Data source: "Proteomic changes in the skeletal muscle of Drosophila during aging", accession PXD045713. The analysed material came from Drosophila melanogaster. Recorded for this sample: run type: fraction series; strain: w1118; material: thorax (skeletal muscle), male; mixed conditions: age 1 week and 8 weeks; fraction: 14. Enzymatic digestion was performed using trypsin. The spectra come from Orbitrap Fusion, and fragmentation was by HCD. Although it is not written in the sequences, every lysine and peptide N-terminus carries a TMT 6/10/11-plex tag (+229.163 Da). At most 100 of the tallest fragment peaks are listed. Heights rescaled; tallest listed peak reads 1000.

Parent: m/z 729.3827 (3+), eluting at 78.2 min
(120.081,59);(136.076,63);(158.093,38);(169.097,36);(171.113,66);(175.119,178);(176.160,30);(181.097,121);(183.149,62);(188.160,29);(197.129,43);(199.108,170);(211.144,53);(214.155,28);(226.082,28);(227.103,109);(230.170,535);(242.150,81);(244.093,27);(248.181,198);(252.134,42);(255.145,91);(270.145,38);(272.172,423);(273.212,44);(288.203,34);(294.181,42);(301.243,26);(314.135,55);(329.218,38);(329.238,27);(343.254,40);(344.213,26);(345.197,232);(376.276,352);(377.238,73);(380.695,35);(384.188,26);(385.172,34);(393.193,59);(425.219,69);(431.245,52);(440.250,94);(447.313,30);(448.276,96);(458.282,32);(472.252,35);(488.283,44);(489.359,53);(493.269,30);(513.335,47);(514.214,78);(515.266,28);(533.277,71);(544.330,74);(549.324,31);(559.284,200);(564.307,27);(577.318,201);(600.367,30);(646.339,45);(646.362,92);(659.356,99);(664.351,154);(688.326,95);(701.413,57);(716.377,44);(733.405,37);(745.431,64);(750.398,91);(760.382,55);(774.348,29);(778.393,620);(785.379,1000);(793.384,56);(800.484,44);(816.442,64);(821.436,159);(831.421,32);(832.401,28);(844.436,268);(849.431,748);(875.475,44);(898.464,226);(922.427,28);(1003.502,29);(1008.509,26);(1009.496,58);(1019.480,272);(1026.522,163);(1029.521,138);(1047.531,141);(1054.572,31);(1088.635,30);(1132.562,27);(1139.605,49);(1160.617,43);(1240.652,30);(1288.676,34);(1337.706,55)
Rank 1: FAESNAPTLQLPESAEPR, probability 99%
Molecular formula: C93[13C]4H153N24[15N]O32; Error: +2.0 ppm; Intensity explained: 69%; Bonds covered: 16 of 17; Source protein: Anoctamin (subdued, A0A0B4JCY1); Taxon: Drosophila melanogaster; Neutral mass: 2185.126 Da
Assignments: Imm-F (120.08), y1-NH3+ (158.09), int. AP (169.10), int. PT-CO (171.11), y1+ (175.12), int. PT-H2O (181.10), int. LP-CO (183.15), int. PT (199.11), int. LP (211.14), int. LQ-CO (214.16), int. PE (227.10), tag ion (230.17), int. LQ (242.15), int. APT-H2O (252.13), y2-NH3+ (255.15), int. APT (270.15), y2+ (272.17), int. PES (314.14), b1+ (377.24), y3-NH3+ (384.19), int. PESA (385.17), y7++ (393.19), int. PTLQ (440.25), b2+ (448.28), y4+ (472.25), int. PESAE (514.21), a3+ (549.32), y5+ (559.28), b3+ (577.32), b4-H2O+ (646.34), b4+ (664.35), y6+ (688.33), a5+ (750.40), b5-H2O+ (760.38), b5+ (778.39), y7+ (785.38), a6+ (821.44), b6-H2O+ (831.42), b6-NH3+ (832.40), b6+ (849.43), y8+ (898.46), y9-H2O+ (1008.51), y9-NH3+ (1009.50), y9+ (1026.52), b8-H2O+ (1029.52), b8+ (1047.53), y10+ (1139.61), b9+ (1160.62), y11+ (1240.65), b10+ (1288.68), y12+ (1337.71)